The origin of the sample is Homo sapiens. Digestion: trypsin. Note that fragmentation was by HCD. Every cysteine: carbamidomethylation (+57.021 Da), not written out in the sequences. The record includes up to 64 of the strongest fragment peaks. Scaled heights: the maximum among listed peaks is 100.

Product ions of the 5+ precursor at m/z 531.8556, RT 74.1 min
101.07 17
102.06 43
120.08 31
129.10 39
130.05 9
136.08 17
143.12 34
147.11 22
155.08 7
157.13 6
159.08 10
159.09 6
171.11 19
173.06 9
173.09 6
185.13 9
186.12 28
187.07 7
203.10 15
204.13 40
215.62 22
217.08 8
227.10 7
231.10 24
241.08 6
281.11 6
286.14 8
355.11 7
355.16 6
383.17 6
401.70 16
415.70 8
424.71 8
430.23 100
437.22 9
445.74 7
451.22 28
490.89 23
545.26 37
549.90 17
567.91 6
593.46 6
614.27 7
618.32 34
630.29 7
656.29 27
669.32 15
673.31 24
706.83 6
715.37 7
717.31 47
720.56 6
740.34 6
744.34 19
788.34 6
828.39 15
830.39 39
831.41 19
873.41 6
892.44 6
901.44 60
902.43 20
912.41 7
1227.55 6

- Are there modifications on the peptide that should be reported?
  No, there is none to report.

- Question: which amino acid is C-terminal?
  Lysine, K.

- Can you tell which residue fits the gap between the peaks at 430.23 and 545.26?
  For a gap of 115.03, the match is aspartate (D), with residue mass 115.03.

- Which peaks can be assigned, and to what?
  101.07  immonium Q
102.06  immonium E
129.10  y1-H2O+
143.12  AV-CO internal
147.11  y1+
155.08  PG internal
157.13  AL-CO internal
159.08  a2+
171.11  AV internal
173.06  DG internal
185.13  AL internal
186.12  y2-H2O+
187.07  b2+
204.13  y2+
215.62  y4++
217.08  ES internal
227.10  PE internal
286.14  AVD internal
355.16  PGAE internal
415.70  b8++
430.23  y4+
451.22  b9++
545.26  y5+
614.27  y12++
656.29  y6-NH3+
669.32  y13-H2O++
673.31  y6+
706.83  y14++
717.31  b7+
744.34  y7+
828.39  y17++
830.39  b8+
873.41  y8+
901.44  b9+
1227.55  y12+

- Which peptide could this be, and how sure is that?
  GESRSEALAVDGAGKPGAEEAQDPEGK
Conf.: secure

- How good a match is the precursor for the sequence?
  The calculated value is m/z 531.8557, and the resulting error is -0.1 ppm.

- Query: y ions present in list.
  y1, y2, y4, y5, y6, y7, y8, y12, y14 and y17.

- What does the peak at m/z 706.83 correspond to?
  m/z 706.83: y14++, the last 14 residues (GKPGAEEAQDPEGK), charge 2+.